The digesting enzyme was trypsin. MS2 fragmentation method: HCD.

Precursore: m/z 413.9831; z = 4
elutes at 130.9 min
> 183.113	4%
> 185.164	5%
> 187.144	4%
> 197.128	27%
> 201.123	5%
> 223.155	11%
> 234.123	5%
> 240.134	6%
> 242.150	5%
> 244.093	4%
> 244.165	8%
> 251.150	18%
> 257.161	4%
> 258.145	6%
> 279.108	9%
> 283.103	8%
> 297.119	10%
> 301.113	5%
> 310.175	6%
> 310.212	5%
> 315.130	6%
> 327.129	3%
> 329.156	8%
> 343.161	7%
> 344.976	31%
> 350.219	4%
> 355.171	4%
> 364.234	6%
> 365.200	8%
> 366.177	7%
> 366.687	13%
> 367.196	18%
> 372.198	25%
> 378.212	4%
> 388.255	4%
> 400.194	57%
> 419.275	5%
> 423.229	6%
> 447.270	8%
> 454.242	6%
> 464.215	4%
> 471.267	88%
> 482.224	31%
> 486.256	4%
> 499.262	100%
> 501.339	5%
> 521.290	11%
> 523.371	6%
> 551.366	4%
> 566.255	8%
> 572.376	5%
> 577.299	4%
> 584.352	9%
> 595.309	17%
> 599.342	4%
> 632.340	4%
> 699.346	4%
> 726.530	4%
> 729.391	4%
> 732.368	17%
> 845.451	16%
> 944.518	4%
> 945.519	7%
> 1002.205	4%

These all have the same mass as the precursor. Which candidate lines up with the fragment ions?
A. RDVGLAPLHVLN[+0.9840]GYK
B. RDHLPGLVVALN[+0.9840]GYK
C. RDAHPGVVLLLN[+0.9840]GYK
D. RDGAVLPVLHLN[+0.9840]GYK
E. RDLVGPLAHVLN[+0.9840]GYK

Choice D, RDGAVLPVLHLN[+0.9840]GYK. The b and y ions that match come to 6 for A, 4 for B, 5 for C, 13 for D and 4 for E.

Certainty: very strong
Fragment matches:
197.128,int PV
223.155,int LH-CO
244.093,int DGA
251.150,int LH
310.175,y2
310.212,int VLP
329.156,b3
343.161,int DGAV
350.219,int VLH
364.234,int LHL
366.177,int HLN[+0.9840]
366.687,y6^2+
367.196,y3
372.198,a4
400.194,b4
423.229,y7^2+
447.270,int PVLH
464.215,y4-H2O
471.267,a5
482.224,y4
499.262,b5
521.290,y9^2+
595.309,y5
732.368,y6
845.451,y7
944.518,y8